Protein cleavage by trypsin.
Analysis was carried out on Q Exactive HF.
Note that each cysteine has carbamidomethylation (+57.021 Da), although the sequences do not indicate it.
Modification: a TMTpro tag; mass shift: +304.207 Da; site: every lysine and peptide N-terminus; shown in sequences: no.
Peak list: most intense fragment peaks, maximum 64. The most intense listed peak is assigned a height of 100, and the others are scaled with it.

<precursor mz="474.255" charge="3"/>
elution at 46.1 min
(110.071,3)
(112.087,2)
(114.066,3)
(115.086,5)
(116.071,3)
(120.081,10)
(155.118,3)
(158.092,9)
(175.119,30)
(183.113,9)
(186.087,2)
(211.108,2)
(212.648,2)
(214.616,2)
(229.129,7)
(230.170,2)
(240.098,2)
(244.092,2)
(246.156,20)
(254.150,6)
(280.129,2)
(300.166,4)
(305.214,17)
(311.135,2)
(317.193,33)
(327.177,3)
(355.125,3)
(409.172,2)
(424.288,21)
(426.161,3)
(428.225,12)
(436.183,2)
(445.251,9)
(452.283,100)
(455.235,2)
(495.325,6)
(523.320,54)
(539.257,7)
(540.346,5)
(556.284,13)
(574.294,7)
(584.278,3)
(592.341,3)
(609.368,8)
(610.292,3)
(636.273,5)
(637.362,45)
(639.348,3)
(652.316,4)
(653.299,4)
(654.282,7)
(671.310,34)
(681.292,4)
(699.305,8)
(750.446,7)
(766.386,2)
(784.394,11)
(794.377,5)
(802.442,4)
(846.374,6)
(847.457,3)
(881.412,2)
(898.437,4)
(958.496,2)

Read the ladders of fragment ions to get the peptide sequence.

Converting the precursor at m/z 474.255 (3+) to neutral mass gives 1419.743 Da.

Here is the y series, read from the C-terminus and starting from water plus a proton (19.018):
y1 175.119: +156.101 = R
y2 246.156: +71.037 = A
y3 317.193: +71.037 = A
y4 445.251: +128.058 = Q
y5 574.294: +129.043 = E
y6 671.310: +97.016 = N(-17.03)
y7 784.394: +113.084 = L/I
y8 898.437: +114.043 = N
The whole peptide (MH+) lies 522.31 above the last y ion, matching maybe A + F, after taking off the terminal +304.21; order not shown

With a proton (1.007) as the starting point, the b ladder from the N-terminus reads:
b1 452.283: +451.276 = F with the terminal +304.21
b2 523.320: +71.037 = A
b3 637.362: +114.042 = N
b4 750.446: +113.084 = L/I
b5 847.457: +97.011 = N(-17.03)

Record: peptide FANLN[Ammonia-loss]EQAAR, matched; mass 1419.743 Da, calculated. Telling L from I takes more than these masses.

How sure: fairly high
Peaks accounted for:
m/z 112.087: imm(R-NH3)
m/z 120.081: imm(F)
m/z 158.092: y1-NH3
m/z 175.119: y1
m/z 183.113: internal LN[Ammonia-loss]-CO
m/z 186.087: internal AN
m/z 211.108: internal LN[Ammonia-loss]
m/z 214.616: y4-NH3^2+
m/z 229.129: y2-NH3
m/z 246.156: y2
m/z 300.166: y3-NH3
m/z 305.214: cleaved tag
m/z 317.193: y3
m/z 355.125: internal N[Ammonia-loss]EQ
m/z 424.288: a1
m/z 426.161: internal N[Ammonia-loss]EQA
m/z 428.225: y4-NH3
m/z 445.251: y4
m/z 452.283: b1
m/z 495.325: a2
m/z 523.320: b2
m/z 556.284: y5-H2O
m/z 574.294: y5
m/z 609.368: a3
m/z 637.362: b3
m/z 653.299: y6-H2O
m/z 654.282: y6-NH3
m/z 671.310: y6
m/z 750.446: b4
m/z 766.386: y7-H2O
m/z 784.394: y7
m/z 847.457: b5
m/z 881.412: y8-NH3
m/z 898.437: y8
m/z 958.496: b6-H2O